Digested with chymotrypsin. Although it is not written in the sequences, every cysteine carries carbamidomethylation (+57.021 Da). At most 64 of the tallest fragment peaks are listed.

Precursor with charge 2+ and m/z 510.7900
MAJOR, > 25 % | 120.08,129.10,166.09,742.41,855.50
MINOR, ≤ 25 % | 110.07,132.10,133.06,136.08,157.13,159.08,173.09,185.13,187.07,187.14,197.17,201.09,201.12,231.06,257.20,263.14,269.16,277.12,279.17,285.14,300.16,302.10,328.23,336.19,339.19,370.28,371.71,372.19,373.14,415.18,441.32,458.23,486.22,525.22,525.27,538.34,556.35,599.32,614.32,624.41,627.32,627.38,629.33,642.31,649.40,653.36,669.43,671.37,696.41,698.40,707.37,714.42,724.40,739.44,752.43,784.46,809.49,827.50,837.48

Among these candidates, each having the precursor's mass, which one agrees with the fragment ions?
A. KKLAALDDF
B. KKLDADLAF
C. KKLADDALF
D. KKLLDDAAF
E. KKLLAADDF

KKLADDALF, choice C. A count of matched b and y ions gives 5 for A, 8 for B, 11 for C, 5 for D and 4 for E.

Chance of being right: 99%
Labelled peaks: 166.09 = y1, 279.17 = y2, 257.20 = b2, 370.28 = b3, 441.32 = b4, 556.35 = b5, 671.37 = b6, 336.19 = b6++, 742.41 = b7, 371.71 = b7++, 855.50 = b8, 538.34 = b5-H2O, 653.36 = b6-H2O, 724.40 = b7-H2O, 837.48 = b8-H2O, 714.42 = a7, 827.50 = a8, 157.13 = int LA-CO, 159.08 = int AD-CO, 185.13 = int LA, 187.07 = int AD, 231.06 = int DD, 300.16 = int LAD, 302.10 = int ADD, 373.14 = int ADDA, 415.18 = int LADD, 120.08 = immonium F